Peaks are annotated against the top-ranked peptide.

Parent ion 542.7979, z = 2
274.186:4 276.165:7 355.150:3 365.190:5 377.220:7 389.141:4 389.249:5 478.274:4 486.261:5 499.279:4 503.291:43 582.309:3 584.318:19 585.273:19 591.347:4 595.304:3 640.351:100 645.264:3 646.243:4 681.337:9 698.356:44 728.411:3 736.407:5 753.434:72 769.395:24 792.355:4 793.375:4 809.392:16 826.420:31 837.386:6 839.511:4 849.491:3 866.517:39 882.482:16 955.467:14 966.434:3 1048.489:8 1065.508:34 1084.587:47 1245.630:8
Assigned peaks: {"276.165": "y2", "365.190": "int LHN", "377.220": "y6²⁺", "389.249": "y3", "478.274": "int ILHN", "486.261": "y4-NH3", "499.279": "y8²⁺", "503.291": "y4", "582.309": "b5", "640.351": "y5", "736.407": "y6-NH3", "753.434": "y6", "849.491": "y7-NH3", "866.517": "y7", "1084.587": "precursor"}
First choice: SMILHNITR, 0.99
Calculated mass: 1083.5859 Da
Explained intensity: 54%
Source protein: Armadillo repeat-containing protein 12 (Armc12, Q80X86)
Protein positions: 87-95
Neutral mass: 1083.581 Da

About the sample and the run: The sample comes from Mus musculus. Recorded for this sample: material: sperm from caudal epididymis; time: 8 weeks old; multiplexed genotypes: Tmem232 knockout and wild type. The proteins were cleaved with trypsin. The instrument used was timsTOF Pro. Fragments with a clear isotope pattern were recalculated as singly charged ions.